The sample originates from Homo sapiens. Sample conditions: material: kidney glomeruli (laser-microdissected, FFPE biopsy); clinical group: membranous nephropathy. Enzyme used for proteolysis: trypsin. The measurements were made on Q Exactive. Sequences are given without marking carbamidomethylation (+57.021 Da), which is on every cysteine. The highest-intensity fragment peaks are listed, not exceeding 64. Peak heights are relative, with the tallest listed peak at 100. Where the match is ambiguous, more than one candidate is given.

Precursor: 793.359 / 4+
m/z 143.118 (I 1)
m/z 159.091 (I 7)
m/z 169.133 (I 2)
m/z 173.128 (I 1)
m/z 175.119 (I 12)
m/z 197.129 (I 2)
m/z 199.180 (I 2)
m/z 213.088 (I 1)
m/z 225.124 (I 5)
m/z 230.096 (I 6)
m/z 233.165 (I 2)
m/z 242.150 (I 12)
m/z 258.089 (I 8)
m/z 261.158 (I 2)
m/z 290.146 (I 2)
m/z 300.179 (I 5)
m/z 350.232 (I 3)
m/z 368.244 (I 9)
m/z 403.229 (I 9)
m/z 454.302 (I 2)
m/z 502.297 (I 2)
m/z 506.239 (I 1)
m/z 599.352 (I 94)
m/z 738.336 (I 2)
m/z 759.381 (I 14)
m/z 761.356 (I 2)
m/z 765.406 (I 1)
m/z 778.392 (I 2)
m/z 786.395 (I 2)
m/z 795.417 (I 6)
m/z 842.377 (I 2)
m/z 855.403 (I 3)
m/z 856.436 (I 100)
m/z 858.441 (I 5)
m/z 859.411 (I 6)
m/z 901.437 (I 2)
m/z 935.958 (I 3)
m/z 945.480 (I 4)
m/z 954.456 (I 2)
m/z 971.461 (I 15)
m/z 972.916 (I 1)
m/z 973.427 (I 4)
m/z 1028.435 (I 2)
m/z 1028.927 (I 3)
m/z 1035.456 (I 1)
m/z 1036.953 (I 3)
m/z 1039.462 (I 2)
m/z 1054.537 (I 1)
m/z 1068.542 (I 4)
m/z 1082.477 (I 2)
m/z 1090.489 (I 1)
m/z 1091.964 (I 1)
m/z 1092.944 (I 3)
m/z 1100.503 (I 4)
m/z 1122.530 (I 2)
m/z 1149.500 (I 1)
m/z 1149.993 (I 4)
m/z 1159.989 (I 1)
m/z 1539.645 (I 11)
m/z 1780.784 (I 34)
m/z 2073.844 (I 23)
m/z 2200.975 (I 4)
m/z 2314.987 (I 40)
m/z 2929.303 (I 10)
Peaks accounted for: 175.119 is y1 +R, 290.146 is y2 +D, 403.229 is y3 +L, 502.297 is y4 +V, 599.352 is y5 +P, 300.179 is y5(2+), 759.381 is y6 +C, 856.436 is y7 +P, 971.461 is y8 +D, 242.150 is b2 +LQ, 1780.784 is b15, 2314.987 is b20, 225.124 is b2-17, 1068.542 is b9-17, 169.133 is int. PV-28, 197.129 is int. PV, 213.088 is int. DP, 230.096 is int. PC-28, 258.089 is int. PC, 159.091 is immonium W
Best match: LQETSNWLLSQQQADGSFQDPCPVLDR with a calcium ion in place of two protons (+37.947 Da) (unlocalised)
Confidence in the match: toss-up
Neutral mass: 3169.407 Da